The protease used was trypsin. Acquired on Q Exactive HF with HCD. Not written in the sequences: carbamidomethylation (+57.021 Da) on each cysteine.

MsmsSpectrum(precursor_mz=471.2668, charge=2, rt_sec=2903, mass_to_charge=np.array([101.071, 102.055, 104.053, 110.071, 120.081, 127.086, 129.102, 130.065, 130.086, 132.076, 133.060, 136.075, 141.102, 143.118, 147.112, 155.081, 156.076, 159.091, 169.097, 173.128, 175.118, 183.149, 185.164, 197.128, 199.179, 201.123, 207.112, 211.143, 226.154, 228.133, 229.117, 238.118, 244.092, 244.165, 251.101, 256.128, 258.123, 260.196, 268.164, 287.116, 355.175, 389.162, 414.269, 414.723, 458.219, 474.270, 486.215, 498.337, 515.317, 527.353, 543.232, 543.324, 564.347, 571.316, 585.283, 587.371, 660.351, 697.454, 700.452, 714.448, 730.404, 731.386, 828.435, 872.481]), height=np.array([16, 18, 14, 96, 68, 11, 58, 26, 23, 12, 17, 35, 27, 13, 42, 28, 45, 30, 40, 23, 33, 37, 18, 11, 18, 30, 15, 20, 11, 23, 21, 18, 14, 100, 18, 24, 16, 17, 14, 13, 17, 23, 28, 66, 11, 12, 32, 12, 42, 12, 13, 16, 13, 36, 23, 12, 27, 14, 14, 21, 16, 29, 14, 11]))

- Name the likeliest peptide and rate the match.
  LPAWMVPK (prob. 0.98)

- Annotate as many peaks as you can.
  - 104.053: M immonium
- 129.102: y1-H2O
- 130.086: y1-NH3
- 147.112: y1
- 159.091: W immonium
- 183.149: a2
- 211.143: b2
- 226.154: y2-H2O
- 244.165: y2
- 355.175: int PAW
- 389.162: int AWM
- 414.723: y7(2+)
- 474.270: y4
- 486.215: int PAWM
- 585.283: int PAWMV
- 660.351: y5
- 731.386: y6
- 828.435: y7

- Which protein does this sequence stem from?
  Aprataxin and PNK-like factor (LOC116299363, A0A6P8IDZ6, Actinia tenebrosa), residues 181 to 188.